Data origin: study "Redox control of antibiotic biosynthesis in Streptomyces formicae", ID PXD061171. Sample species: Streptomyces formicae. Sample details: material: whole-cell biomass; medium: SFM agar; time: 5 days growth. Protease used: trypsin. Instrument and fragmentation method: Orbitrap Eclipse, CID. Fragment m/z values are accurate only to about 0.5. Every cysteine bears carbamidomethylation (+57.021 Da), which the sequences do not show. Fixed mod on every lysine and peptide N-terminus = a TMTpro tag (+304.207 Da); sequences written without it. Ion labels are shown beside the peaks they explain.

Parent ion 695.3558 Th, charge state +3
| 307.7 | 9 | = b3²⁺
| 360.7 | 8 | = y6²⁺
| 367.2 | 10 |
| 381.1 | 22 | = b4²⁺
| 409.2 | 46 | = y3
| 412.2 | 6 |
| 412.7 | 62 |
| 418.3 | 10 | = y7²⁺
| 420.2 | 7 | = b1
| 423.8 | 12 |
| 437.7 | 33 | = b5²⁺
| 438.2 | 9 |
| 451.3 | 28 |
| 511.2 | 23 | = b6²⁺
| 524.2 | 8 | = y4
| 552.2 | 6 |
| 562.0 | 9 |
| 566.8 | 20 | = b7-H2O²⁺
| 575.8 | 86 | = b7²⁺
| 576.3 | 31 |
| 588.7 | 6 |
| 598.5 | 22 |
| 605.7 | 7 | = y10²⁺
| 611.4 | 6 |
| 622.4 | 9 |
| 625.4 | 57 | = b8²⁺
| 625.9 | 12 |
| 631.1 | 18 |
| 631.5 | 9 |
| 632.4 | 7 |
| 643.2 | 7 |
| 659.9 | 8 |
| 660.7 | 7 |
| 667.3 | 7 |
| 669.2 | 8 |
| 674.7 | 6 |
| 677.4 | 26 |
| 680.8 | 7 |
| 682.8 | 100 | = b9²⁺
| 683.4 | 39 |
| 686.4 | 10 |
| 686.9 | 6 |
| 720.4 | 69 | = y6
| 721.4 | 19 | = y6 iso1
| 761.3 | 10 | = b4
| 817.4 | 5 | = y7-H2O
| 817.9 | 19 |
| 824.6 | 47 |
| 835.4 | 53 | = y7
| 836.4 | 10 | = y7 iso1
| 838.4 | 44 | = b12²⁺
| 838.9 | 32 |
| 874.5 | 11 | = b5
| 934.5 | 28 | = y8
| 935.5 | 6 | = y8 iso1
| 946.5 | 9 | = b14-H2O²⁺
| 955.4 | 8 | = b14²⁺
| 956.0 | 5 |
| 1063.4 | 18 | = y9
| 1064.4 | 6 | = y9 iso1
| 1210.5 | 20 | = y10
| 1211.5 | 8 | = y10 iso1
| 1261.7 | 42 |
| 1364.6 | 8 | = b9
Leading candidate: DHGFIFEVDPVDPHR
Estimated confidence: 99%
Mods: only the fixed ones; Monoisotopic mass: 2083.0448 Da; Explained intensity: 59%; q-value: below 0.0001; From protein: Secreted protein (KY5_6254c, A0A291QI61); Protein's organism: Streptomyces formicae; Precursor neutral mass: 2083.046 Da